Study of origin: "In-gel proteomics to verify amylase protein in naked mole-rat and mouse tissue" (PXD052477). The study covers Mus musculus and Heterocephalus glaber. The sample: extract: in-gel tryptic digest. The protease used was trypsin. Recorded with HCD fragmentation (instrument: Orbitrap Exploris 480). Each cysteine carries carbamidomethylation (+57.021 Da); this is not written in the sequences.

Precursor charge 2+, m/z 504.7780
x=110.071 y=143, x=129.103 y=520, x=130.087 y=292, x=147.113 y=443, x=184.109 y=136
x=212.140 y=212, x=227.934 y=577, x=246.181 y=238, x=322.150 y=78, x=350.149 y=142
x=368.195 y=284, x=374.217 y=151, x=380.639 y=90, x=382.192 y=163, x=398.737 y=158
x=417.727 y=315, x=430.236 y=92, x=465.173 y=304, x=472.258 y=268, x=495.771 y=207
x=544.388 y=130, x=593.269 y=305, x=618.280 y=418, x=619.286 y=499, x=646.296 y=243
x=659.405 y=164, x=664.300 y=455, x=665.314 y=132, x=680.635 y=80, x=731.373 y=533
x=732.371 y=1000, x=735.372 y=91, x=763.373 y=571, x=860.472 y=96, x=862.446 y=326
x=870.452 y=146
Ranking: {"[-17.0265]-QTHDKAVVK": "99%"}
Modifications: cyclisation to pyroglutamate on the N-terminus
Precursor mass error: +1.4 ppm
Intensity explained: 49%
Bonds covered: 7 of 8
Residues the ladder does not order: Q1-T2
Fragment ions:
m/z 147.113: y1
m/z 246.181: y2
m/z 544.388: y5
m/z 659.405: y6
m/z 398.737: y7 2+
m/z 350.149: b3
m/z 465.173: b4
m/z 593.269: b5
m/z 664.300: b6
m/z 763.373: b7
m/z 382.192: b7 2+
m/z 862.446: b8
m/z 129.103: y1-H2O
m/z 130.087: y1-NH3
m/z 646.296: b6-H2O
m/z 322.150: a3
m/z 495.771: p-H2O 2+
m/z 110.071: H immonium